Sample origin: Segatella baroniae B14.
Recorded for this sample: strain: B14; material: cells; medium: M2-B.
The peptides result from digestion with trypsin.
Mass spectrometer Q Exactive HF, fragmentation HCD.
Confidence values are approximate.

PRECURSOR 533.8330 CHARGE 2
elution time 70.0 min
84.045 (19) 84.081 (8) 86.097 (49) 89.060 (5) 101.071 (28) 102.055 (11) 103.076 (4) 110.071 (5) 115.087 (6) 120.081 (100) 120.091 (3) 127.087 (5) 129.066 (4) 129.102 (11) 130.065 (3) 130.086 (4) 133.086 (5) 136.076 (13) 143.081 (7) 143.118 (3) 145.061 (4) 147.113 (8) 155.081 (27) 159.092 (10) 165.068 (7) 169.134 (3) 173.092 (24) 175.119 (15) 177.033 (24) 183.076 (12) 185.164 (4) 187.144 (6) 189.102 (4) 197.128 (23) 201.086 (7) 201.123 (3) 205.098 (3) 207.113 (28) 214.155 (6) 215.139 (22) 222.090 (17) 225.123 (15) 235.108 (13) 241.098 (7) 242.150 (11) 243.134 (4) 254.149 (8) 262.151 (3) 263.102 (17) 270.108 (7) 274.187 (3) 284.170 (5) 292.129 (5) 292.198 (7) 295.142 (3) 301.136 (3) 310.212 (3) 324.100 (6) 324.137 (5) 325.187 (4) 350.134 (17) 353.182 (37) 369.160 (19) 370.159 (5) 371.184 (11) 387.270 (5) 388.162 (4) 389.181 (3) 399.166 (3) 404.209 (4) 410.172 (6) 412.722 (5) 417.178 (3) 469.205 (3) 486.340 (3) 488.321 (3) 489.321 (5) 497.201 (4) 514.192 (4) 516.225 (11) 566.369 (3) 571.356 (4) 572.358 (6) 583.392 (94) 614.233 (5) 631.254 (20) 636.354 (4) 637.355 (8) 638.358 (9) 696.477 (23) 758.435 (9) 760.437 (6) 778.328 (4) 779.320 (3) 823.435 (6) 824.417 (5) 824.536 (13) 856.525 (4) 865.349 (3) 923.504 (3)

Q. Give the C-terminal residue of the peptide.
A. R = arginine.

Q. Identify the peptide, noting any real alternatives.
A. {"ELQLPVIVR": "confident"}

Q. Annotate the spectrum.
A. 84.045 imm E-H2O | 86.097 imm L/I | 101.071 imm Q | 102.055 a1 | 175.119 y1 | 215.139 a2 | 225.123 b2-H2O | 243.134 b2 | 274.187 y2 | 292.198 y5^2 | 310.212 internal-LPV | 353.182 b3-H2O | 387.270 y3 | 486.340 y4 | 566.369 y5-NH3 | 583.392 y5 | 696.477 y6 | 824.536 y7

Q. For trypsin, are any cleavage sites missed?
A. The peptide contains none.

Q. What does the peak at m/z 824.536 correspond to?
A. It is y7 at m/z 824.536: the last 7 residues (QLPVIVR), charge 1+.